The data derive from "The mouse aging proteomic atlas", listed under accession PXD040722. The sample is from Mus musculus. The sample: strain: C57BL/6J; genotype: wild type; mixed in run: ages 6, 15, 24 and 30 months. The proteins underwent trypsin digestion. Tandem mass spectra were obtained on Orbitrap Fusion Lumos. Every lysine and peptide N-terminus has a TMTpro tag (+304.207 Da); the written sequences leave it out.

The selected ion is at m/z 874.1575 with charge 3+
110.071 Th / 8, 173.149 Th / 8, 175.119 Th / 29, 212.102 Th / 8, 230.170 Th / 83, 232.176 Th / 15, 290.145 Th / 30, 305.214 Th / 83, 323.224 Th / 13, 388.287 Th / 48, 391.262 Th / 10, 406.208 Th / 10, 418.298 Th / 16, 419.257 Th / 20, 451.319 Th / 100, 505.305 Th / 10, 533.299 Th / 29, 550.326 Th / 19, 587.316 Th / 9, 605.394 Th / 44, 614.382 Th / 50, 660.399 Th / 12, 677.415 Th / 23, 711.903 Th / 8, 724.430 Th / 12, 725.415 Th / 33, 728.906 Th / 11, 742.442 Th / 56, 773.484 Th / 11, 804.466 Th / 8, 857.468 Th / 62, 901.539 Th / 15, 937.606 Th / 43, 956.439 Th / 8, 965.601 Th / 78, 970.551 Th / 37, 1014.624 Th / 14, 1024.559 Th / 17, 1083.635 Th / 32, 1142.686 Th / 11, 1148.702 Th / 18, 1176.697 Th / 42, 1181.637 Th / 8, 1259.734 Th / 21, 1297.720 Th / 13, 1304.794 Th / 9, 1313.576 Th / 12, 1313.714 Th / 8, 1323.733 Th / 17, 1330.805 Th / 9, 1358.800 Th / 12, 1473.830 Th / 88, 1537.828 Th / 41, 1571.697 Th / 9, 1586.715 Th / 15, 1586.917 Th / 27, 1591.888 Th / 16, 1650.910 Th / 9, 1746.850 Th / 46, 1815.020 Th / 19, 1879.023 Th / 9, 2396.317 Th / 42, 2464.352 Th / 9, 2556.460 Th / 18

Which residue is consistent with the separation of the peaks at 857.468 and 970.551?
The residue matching the gap of 113.083 is leucine or isoleucine (L/I), residue mass 113.084.

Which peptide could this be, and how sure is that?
{"NNKPNM[Oxidation]VDLLDQYK": 0.99}

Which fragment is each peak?
int. PN (212.102); tag ion (305.214); a1 (391.262); b1 (419.257); y1 (451.319); a2 (505.305); b2 (533.299); y2 (614.382); b7²⁺ (711.903); y3-H2O (724.430); y3-NH3 (725.415); y3 (742.442); y4 (857.468); a3 (937.606); b3 (965.601); y5 (970.551); y6 (1083.635); a5 (1148.702); b5 (1176.697); y7-NH3 (1181.637); b6-CH4SO (1259.734); y8 (1297.720); b6 (1323.733); b7-CH4SO (1358.800); b8-CH4SO (1473.830); b8 (1537.828); b9-CH4SO (1586.917); b9 (1650.910); b11-CH4SO (1815.020); b11 (1879.023)

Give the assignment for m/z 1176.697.
m/z 1176.697: b5, the first 5 residues (NNKPN), charge 1+.

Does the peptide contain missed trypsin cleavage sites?
Count: 0.

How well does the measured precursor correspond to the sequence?
The deviation from the calculated m/z of 874.1577 is -0.2 ppm.

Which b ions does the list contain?
b1, b2, b3, b5, b6, b7, b8, b9 and b11.